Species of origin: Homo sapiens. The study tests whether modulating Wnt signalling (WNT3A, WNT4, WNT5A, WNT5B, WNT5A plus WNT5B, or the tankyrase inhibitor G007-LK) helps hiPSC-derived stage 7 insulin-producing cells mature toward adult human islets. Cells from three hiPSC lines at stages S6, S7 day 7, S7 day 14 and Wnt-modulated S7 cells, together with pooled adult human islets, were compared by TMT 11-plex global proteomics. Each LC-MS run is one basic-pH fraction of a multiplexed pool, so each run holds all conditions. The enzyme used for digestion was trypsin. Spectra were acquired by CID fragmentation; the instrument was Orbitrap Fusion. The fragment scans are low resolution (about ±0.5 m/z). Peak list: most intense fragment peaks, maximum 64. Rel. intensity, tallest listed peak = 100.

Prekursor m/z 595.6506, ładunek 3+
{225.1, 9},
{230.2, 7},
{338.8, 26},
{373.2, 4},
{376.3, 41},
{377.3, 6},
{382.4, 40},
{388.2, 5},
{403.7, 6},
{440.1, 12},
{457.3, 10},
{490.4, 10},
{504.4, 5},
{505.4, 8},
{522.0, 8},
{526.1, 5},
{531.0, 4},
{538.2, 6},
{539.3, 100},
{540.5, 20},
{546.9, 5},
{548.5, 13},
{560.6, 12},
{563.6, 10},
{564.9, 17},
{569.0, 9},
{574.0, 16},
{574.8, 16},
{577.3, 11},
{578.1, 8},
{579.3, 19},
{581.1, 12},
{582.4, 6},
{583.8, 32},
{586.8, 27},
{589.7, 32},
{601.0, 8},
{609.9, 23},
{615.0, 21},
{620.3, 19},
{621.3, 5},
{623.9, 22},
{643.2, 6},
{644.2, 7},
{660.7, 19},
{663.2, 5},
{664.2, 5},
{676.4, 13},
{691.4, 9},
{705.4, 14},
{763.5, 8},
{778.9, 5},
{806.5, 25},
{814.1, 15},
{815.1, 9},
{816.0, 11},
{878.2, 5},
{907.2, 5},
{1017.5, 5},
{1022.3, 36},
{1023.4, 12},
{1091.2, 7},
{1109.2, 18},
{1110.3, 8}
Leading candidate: [TMT6plex]-NLYWTDSHYK[TMT6plex]
ID confidence: 0.99
PTMs: a TMT 6/10/11-plex tag on the N-terminus and a TMT 6/10/11-plex tag on K10 | Theoretical neutral mass: 1783.9299 Da | Precursor error: +0.0 ppm | Matched intensity: 51% | Cleavages seen: 7 of 9 | From protein: Low-density lipoprotein receptor-related protein 2 (LRP2, P98164) | Position in protein: 797-806 | Protein's organism: Homo sapiens | Precursor neutral mass: 1783.930 Da
Peak labels:
{225.1, 9} (?),
{230.2, 7} (?),
{338.8, 26} (y3++),
{373.2, 4} (?),
{376.3, 41} (y1),
{377.3, 6} (y1 M+1),
{382.4, 40} (y4++),
{388.2, 5} (?),
{403.7, 6} (?),
{440.1, 12} (b2-NH3 or y5++),
{457.3, 10} (b2),
{490.4, 10} (y6++),
{504.4, 5} (?),
{505.4, 8} (?),
{522.0, 8} (?),
{526.1, 5} (?),
{531.0, 4} (?),
{538.2, 6} (?),
{539.3, 100} (y2),
{540.5, 20} (y2 M+1),
{546.9, 5} (?),
{548.5, 13} (?),
{560.6, 12} (?),
{563.6, 10} (?),
{564.9, 17} (?),
{569.0, 9} (?),
{574.0, 16} (?),
{574.8, 16} (?),
{577.3, 11} (?),
{578.1, 8} (?),
{579.3, 19} (?),
{581.1, 12} (?),
{582.4, 6} (?),
{583.8, 32} (?),
{586.8, 27} (?),
{589.7, 32} (prec-H2O+++),
{601.0, 8} (?),
{609.9, 23} (?),
{615.0, 21} (b8-H2O++),
{620.3, 19} (b3),
{621.3, 5} (b3 M+1),
{623.9, 22} (b8++),
{643.2, 6} (?),
{644.2, 7} (?),
{660.7, 19} (?),
{663.2, 5} (?),
{664.2, 5} (?),
{676.4, 13} (y3),
{691.4, 9} (?),
{705.4, 14} (b9++),
{763.5, 8} (y4),
{778.9, 5} (?),
{806.5, 25} (b4),
{814.1, 15} (?),
{815.1, 9} (?),
{816.0, 11} (?),
{878.2, 5} (?),
{907.2, 5} (?),
{1017.5, 5} (?),
{1022.3, 36} (b6),
{1023.4, 12} (b6 M+1),
{1091.2, 7} (?),
{1109.2, 18} (?),
{1110.3, 8} (?)